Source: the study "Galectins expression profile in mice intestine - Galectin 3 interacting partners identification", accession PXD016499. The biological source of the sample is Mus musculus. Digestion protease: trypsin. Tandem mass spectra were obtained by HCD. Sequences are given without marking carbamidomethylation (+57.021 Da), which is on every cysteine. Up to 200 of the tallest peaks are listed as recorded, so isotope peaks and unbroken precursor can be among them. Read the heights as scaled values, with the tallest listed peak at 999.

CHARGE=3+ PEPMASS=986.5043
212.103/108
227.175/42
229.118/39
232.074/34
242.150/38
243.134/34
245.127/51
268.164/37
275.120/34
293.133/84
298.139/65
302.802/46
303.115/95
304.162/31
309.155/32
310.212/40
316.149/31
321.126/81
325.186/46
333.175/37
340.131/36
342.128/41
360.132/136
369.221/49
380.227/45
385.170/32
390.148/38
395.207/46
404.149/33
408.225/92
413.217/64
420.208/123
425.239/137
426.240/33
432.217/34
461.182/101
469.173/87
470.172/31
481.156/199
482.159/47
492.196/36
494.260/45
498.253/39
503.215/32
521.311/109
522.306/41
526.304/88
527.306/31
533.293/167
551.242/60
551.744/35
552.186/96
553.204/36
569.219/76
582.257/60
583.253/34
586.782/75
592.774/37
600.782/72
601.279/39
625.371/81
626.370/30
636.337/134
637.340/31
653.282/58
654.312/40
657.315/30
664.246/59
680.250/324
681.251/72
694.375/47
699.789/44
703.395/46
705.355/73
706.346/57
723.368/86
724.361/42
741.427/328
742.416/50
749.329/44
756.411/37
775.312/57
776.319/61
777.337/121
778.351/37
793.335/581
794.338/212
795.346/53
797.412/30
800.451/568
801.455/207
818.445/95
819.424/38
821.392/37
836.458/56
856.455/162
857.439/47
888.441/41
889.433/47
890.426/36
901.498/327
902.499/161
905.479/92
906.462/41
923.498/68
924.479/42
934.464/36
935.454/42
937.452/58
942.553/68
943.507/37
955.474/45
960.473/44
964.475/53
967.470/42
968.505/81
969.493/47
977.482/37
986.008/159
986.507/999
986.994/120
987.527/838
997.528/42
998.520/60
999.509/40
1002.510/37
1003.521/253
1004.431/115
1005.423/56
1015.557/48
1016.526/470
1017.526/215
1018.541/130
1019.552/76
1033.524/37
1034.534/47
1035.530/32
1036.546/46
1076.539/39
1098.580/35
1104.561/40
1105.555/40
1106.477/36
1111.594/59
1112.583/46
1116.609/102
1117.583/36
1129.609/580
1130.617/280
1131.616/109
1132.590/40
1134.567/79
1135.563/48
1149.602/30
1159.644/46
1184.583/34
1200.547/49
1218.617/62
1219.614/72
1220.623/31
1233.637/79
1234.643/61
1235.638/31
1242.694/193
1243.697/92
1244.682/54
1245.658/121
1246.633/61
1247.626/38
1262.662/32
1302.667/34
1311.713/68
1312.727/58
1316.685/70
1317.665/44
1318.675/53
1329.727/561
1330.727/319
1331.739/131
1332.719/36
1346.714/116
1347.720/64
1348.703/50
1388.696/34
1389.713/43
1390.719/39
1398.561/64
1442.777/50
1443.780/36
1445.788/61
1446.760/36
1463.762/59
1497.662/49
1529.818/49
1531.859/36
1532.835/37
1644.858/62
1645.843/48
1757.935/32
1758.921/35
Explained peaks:
internal PN: 212.10
internal II: 227.18
internal LD: 229.12
internal CA: 232.07
internal QL: 242.15
internal PGI: 268.16
a2: 293.13
b2-H2O: 303.12
internal PNP: 309.16
internal PVL: 310.21
y3-NH3: 316.15
b2: 321.13
internal LPN: 325.19
y3: 333.18
internal CAQ: 360.13
internal PNPV: 408.23
y4: 420.21
internal PVLD: 425.24
internal PVLD iso1: 426.24
b3: 481.16
b3 iso1: 482.16
y5: 533.29
b4: 552.19
internal PNPVLD: 636.34
internal PNPVLD iso1: 637.34
b5: 680.25
b5 iso1: 681.25
y7: 703.40
y15-H2O++: 756.41
b6-NH3: 776.32
b6: 793.34
b6 iso1: 794.34
b6 iso2: 795.35
y8: 800.45
y8 iso1: 801.46
y9: 901.50
y9 iso1: 902.50
prec+++: 986.51
y10-H2O: 998.52
y10-NH3: 999.51
b8: 1004.43
y10: 1016.53
y10 iso1: 1017.53
y11-H2O: 1111.59
y11-NH3: 1112.58
y11: 1129.61
y11 iso1: 1130.62
y11 iso2: 1131.62
b10: 1200.55
y12: 1242.69
y12 iso1: 1243.70
y13-H2O: 1311.71
y13-H2O iso1: 1312.73
y13: 1329.73
y13 iso1: 1330.73
y13 iso2: 1331.74
b13-H2O: 1497.66
y15: 1529.82
y16: 1644.86
y17: 1757.94
Best hit: (+26)-FM(ox)CAQLPNPVLDSISIIDTPGILSGEK
Estimated probability: 90%
Other possibilities: n/a
Mods: an acetaldehyde adduct on the N-terminus and oxidation on M2 | Precursor mass error: -0.5 ppm | Intensity explained: 51% | Bonds covered: 19 of 26 | Protein match: EH domain-containing protein 1 (Ehd1, Q9WVK4) | Position in protein: 136-162 | Taxon: Mus musculus | Precursor neutral mass: 2956.491 Da | Residues whose order the peaks leave open: F1-M2, P7-N8, P9-V10, S13-I14, G21-I22, G25-K27